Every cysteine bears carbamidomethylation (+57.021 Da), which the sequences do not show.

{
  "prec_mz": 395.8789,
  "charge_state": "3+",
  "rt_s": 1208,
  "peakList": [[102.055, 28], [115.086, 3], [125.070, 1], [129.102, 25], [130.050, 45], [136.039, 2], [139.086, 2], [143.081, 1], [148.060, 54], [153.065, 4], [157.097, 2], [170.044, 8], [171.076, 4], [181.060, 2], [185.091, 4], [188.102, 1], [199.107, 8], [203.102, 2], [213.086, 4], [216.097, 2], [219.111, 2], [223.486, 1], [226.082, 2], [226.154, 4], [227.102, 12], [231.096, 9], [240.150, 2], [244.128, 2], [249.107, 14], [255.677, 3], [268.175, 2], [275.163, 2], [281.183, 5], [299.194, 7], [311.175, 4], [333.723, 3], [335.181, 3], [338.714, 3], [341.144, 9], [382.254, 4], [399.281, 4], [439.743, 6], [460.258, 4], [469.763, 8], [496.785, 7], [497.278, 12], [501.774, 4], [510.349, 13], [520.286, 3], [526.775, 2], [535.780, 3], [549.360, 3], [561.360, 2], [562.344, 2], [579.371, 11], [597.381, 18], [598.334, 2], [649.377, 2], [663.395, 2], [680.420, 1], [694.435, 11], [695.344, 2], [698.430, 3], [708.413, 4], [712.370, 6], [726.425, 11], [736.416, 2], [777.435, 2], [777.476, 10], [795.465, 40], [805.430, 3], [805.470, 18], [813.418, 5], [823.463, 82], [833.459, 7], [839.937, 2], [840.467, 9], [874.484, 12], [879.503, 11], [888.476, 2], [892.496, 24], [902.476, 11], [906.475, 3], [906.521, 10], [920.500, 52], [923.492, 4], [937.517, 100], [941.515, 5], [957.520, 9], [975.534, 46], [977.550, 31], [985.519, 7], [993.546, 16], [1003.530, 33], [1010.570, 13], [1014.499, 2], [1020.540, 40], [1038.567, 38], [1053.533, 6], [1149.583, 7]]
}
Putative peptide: PKRKSPENTE
Conf.: 99%
Other contenders: none in contention
Mods: none
Chemical formula: C49H84N16O18
Mass error: -0.1 ppm
Intensity explained: 40%
Bonds covered: 7 of 9
Protein: High mobility group nucleosome-binding domain-containing protein 3 (HMGN3, Q15651)
Observed mass: 1184.615 Da
Identified fragments:
imm(E): 102.055
y1-H2O: 130.050
y1: 148.060
int SP-CO: 157.097
int SP: 185.091
int NT-CO: 188.102
int PE-CO: 199.107
int NT: 216.097
b2: 226.154
int PE: 227.102
y2-H2O: 231.096
y2: 249.107
b4(2+): 255.677
b5(2+): 299.194
b6-H2O(2+): 338.714
int PEN: 341.144
b3: 382.254
b8-H2O(2+): 460.258
b4: 510.349
y9-H2O(2+): 535.780
b5-H2O: 579.371
b5: 597.381
b6: 694.435
b7-H2O: 805.470
b8: 937.517
a9: 1010.570
b9: 1038.567

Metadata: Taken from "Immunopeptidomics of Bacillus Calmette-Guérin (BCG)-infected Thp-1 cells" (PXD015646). Enzyme: none (no digestion step). The instrument used was Orbitrap Fusion Lumos.